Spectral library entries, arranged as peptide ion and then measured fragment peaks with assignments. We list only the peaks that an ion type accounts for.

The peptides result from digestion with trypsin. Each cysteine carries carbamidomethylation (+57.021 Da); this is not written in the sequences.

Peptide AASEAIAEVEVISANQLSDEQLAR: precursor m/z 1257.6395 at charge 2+
175.119 24 y1
185.129 4 int AI
199.072 2 int SE-18
201.087 5 int EA
201.123 2 int IS
212.104 2 b3-18
217.082 5 int SE
229.119 4 int EV
230.113 2 b3
243.109 2 int NQ
246.156 11 y2
256.165 3 int AIA
270.109 4 int ASE-18
273.119 2 int SAN
288.119 16 int ASE
300.154 3 int AEV
341.146 14 b4-18
359.156 12 b4
359.238 2 y3
412.184 19 b5-18
430.193 16 b5
487.301 8 y4
515.284 3 a6
525.264 11 b6-18
543.280 12 b6
598.332 3 y5-18
616.338 38 y5
725.334 3 b8-18
731.371 4 y6
743.356 6 b8
818.397 6 y7
931.484 9 y8
1173.589 37 y10
1244.626 33 y11
1314.648 3 y12-17
1331.659 100 y12
1427.693 4 y13-17
1444.736 69 y13
1543.809 27 y14
1672.846 20 y15
1771.939 9 y16
1900.945 3 y17
1972.005 15 y18
How sure: firm, 99%